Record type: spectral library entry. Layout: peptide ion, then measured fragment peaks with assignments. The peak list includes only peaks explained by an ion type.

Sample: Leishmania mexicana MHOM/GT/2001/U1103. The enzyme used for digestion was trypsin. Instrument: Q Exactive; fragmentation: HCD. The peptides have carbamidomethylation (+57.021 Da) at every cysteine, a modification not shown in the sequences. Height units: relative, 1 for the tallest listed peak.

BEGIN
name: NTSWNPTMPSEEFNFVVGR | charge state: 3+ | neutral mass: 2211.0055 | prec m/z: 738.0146
181.0967=0.328 = int PT-H2O
185.0922=0.190 = int PS
188.1033=0.160 = a2
198.0876=0.064 = b2-H2O
199.0712=0.153 = b2-NH3
199.1075=0.253 = int PT
212.1028=0.140 = int NP
215.1140=0.142 = y2-NH3
216.0979=0.549 = b2
217.0803=0.061 = int SE
232.1406=0.317 = y2
234.1235=0.122 = int FN-CO
246.1246=0.063 = int SW-CO
262.1184=0.172 = int FN
274.1186=0.172 = int SW
285.1199=0.207 = b3-H2O
296.1234=0.240 = int PSE-H2O
301.1288=0.069 = int WN
314.1350=0.128 = int PSE
331.2087=0.465 = y3
361.1881=0.139 = int NFV
388.1607=0.164 = int SWN
430.2774=0.423 = y4
443.1763=0.209 = int PSEE
471.1986=0.127 = b4-H2O
489.2099=0.064 = b4
577.3450=0.456 = y5
585.2413=0.186 = b5-H2O
586.2266=0.146 = b5-NH3
603.2494=0.125 = b5
691.3878=0.531 = y6
838.4587=0.703 = y7
967.4990=0.520 = y8
1078.5309=0.069 = y9-H2O
1096.5353=0.359 = y9
1165.5579=0.113 = y10-H2O
1183.5825=0.680 = y10
1262.6125=0.124 = y11-H2O
1263.6194=0.166 = y11-H2O isotope
1280.6292=1.000 = y11
1411.6550=0.191 = y12
END
Est. probability: 90%

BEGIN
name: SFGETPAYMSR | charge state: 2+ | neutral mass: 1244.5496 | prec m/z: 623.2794
181.0971=0.022 = int TP-H2O
187.0715=0.096 = int GE
199.1080=0.019 = int TP
205.0974=0.035 = int FG
207.1127=1.000 = a2
213.0871=0.062 = int ET-H2O
231.0975=0.033 = int ET
235.1075=0.215 = b2
245.1259=0.057 = y2-NH3
262.1490=0.055 = y2
270.1084=0.064 = int GET-H2O
270.1440=0.025 = int TPA
274.1195=0.031 = b3-H2O
288.1183=0.086 = int GET
292.1286=0.118 = b3
332.1602=0.122 = int PAY
334.1403=0.022 = int FGE
376.1638=0.050 = y3-NH3
393.1912=0.061 = y3
539.2260=0.028 = y4-NH3
556.2545=0.113 = y4
627.2921=0.118 = y5
706.3364=0.029 = y6-H2O
707.3220=0.075 = y6-NH3
724.3445=0.746 = y6
825.3920=0.258 = y7
936.4279=0.027 = y8-H2O
954.4377=0.084 = y8
993.4416=0.080 = y9-H2O
1011.4559=0.530 = y9
END
Est. probability: 90%

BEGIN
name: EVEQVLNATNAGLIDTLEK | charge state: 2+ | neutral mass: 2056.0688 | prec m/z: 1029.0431
186.0866=0.100 = int NA
200.1396=0.215 = int QV-CO
201.1234=0.680 = a2
211.1076=0.481 = b2-H2O
215.1379=0.128 = int TL
228.1343=0.383 = int QV
229.1183=0.603 = b2
240.0976=0.927 = int EQ-H2O
242.1486=0.116 = int AGL
258.1083=1.000 = int EQ
258.1442=0.272 = y2-H2O
276.1555=0.234 = y2
330.1664=0.137 = a3
339.1664=0.376 = int VEQ-H2O
340.1493=0.584 = b3-H2O
357.1767=0.772 = int VEQ
358.1584=0.278 = b3
389.2393=0.209 = y3
468.2078=0.438 = b4-H2O
486.2188=0.419 = b4
490.2869=0.495 = y4
567.2766=0.391 = b5-H2O
585.2877=0.300 = b5
605.3140=0.719 = y5
718.3968=0.403 = y6
831.4782=0.143 = y7
888.5068=0.405 = y8
959.5399=0.338 = y9
1073.5869=0.308 = y10
1174.6292=0.311 = y11
1245.6583=0.259 = y12
1359.7054=0.331 = y13
1472.8020=0.330 = y14
END
Est. probability: 99%

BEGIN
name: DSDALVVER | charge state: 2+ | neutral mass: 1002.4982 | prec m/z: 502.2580
185.0559=0.605 = b2-H2O
185.1287=0.074 = int AL
185.1647=0.132 = int LV-CO
187.0716=0.108 = int DA
199.1430=0.066 = int VV
201.1231=0.119 = int VE-CO
203.0660=0.341 = b2
213.1598=0.092 = int LV
229.1182=0.189 = int VE
256.0932=0.040 = int SDA-H2O
274.1024=0.162 = int SDA
284.1962=0.059 = int ALV
287.1349=0.210 = y2-NH3
300.0825=0.732 = b3-H2O
300.1552=0.197 = int DAL
304.1601=0.157 = y2
318.0930=0.682 = b3
371.1187=0.092 = b4-H2O
386.2021=0.182 = y3-NH3
389.1295=0.249 = b4
399.2218=0.066 = int DALV
403.2302=0.708 = y3
485.2684=0.058 = y4-NH3
598.3536=0.024 = y5-NH3
615.3817=1.000 = y5
686.4189=0.701 = y6
801.4457=0.559 = y7
END
Est. probability: 99%

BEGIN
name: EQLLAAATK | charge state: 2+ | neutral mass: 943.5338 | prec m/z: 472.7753
185.1281=0.156 = int LA
199.1802=0.169 = int LL-CO
214.1178=0.124 = int AAA
226.1184=0.031 = int AAT-H2O
227.1753=0.182 = int LL
230.1493=0.188 = y2-H2O
240.0976=1.000 = b2-H2O
241.0795=0.102 = b2-NH3
242.1495=0.064 = int QL
244.1291=0.061 = int AAT
248.1601=0.739 = y2
256.1654=0.218 = int LAA
258.1079=0.354 = b2
298.2120=0.209 = int LLA
301.1867=0.122 = y3-H2O
315.1679=0.132 = int AAAT
319.1974=0.485 = y3
327.2016=0.165 = int LAAA
353.1824=0.399 = b3-H2O
369.2485=0.097 = int LLAA
371.1943=0.062 = b3
372.2229=0.083 = y4-H2O
390.2343=0.586 = y4
443.2643=0.113 = y5-H2O
461.2714=0.992 = y5
466.2652=0.036 = b4-H2O
556.3401=0.080 = y6-H2O
574.3564=0.691 = y6
669.4343=0.036 = y7-H2O
687.4396=0.408 = y7
798.4686=0.078 = y8-NH3
END
Est. probability: 99%

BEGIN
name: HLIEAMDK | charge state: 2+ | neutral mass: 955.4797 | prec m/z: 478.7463
199.1804=0.139 = int LI-CO
201.0874=0.039 = int EA
203.0858=0.023 = int AM
215.1390=0.051 = int IE-CO
223.1551=1.000 = a2
227.1752=0.124 = int LI
243.1337=0.193 = int IE
244.1308=0.099 = y2-H2O
245.1121=0.040 = y2-NH3
247.0744=0.042 = int MD
251.1498=0.856 = b2
262.1394=0.417 = y2
314.1699=0.207 = int IEA
318.1103=0.035 = int AMD
346.2233=0.282 = b3-H2O
356.2180=0.104 = int LIE
364.2344=0.127 = b3
393.1785=0.226 = y3
427.2556=0.093 = int LIEA
447.1541=0.027 = int EAMD
464.2180=0.272 = y4
493.2779=0.165 = b4
536.3175=0.050 = a5
546.3010=0.082 = b5-H2O
564.3175=0.215 = b5
593.2590=0.128 = y5
706.3436=0.266 = y6
819.4274=0.132 = y7
END
Est. probability: 99%